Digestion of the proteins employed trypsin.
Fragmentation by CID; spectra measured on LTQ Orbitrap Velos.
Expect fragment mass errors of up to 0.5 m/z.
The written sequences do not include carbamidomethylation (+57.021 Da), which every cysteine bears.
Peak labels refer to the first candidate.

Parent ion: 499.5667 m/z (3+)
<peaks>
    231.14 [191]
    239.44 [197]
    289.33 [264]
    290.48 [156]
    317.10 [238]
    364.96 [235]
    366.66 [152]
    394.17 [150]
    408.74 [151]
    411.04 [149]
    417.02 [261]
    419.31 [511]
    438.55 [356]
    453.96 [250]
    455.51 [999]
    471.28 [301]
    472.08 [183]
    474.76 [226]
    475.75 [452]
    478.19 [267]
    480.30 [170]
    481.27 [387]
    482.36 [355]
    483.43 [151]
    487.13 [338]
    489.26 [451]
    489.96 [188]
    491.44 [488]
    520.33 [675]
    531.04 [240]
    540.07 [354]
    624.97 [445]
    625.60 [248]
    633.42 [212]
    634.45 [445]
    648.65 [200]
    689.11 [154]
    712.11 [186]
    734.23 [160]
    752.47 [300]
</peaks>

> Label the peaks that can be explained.
y3 +EDR 419.31
y4 +T 520.33
y5 +L 633.42
y7²⁺ +YL 455.51
b2 +DD 231.14
b9²⁺ 489.26
b10²⁺ +T 540.07
b9-H2O²⁺ 480.30
b10-H2O²⁺ or b5 531.04

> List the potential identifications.
DDDGKGYLLTEDR (prob. 0.98)

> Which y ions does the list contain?
y3, y4, y5 and y7.

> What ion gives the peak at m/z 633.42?
The peak at m/z 633.42 belongs to y5, i.e. the last 5 residues (LTEDR), charge 1+.